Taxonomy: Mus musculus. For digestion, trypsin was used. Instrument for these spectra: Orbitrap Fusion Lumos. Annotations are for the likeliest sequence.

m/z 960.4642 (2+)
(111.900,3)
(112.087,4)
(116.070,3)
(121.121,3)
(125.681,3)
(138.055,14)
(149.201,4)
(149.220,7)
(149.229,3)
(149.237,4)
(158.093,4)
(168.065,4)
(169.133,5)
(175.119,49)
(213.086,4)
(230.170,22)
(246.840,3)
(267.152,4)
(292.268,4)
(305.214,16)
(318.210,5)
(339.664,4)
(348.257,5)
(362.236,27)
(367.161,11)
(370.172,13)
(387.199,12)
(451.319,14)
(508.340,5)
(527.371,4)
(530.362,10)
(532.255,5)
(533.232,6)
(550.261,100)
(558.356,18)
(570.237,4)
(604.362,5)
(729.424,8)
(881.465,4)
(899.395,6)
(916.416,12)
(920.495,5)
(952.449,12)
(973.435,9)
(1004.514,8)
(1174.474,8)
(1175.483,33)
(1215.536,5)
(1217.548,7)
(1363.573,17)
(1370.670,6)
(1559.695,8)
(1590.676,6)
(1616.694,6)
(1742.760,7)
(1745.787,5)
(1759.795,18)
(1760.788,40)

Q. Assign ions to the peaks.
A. 112.09 R-NH3 immonium | 158.09 y1-NH3 | 175.12 y1 | 213.09 int PD | 305.21 cleaved tag | 362.24 b1 | 367.16 int PPGD | 370.17 y3-NH3 | 387.20 y3 | 530.36 a3 | 532.26 y4-H2O | 533.23 y4-NH3 | 550.26 y4 | 558.36 b3 | 729.42 b5 | 899.40 y8-NH3 | 916.42 y8 | 973.44 y9 | 1004.51 b7 | 1174.47 y10-NH3 | 1370.67 b11

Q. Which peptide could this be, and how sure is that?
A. [TMTpro]-GPVGNW[Dioxidation]GPPGDYPDR
Probability correct: 0.90

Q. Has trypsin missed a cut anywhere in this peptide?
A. No missed sites.